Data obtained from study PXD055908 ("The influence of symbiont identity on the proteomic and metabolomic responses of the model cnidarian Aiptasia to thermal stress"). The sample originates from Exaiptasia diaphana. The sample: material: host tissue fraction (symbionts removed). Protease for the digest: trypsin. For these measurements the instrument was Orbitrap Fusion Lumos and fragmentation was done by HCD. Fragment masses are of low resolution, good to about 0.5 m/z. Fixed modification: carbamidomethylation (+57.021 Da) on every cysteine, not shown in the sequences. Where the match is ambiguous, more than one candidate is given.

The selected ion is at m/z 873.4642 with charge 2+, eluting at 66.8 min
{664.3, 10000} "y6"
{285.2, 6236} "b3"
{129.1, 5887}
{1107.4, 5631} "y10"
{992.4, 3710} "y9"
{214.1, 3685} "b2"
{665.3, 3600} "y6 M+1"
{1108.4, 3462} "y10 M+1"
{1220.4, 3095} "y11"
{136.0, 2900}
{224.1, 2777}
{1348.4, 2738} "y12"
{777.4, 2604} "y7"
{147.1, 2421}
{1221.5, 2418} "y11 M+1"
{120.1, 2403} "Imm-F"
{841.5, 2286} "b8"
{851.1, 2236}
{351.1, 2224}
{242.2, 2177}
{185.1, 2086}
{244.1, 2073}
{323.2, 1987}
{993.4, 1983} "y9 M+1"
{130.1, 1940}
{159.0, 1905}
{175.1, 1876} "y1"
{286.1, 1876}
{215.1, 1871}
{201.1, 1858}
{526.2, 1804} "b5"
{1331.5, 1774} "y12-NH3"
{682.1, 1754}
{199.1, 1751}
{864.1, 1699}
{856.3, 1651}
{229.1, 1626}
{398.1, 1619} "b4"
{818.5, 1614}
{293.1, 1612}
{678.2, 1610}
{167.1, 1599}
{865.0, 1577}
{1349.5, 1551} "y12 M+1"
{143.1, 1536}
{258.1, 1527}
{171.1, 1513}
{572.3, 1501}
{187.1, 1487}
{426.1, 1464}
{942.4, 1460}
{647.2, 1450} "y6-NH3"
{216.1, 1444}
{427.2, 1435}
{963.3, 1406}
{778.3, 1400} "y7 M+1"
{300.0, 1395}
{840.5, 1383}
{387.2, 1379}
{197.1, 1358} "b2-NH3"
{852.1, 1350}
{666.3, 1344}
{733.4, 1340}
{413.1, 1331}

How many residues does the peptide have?
Its length is 16 residues.

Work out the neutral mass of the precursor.
It is 1744.914 Da, since (m/z − 1.00728) × 2 gives that value.

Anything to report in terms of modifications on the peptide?
The answer is no.

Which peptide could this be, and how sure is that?
#1 VNAIQIDSQIPGSTFR | 0.99

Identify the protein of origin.
Uncharacterized protein (A0A913YB80), residues 2722 to 2737.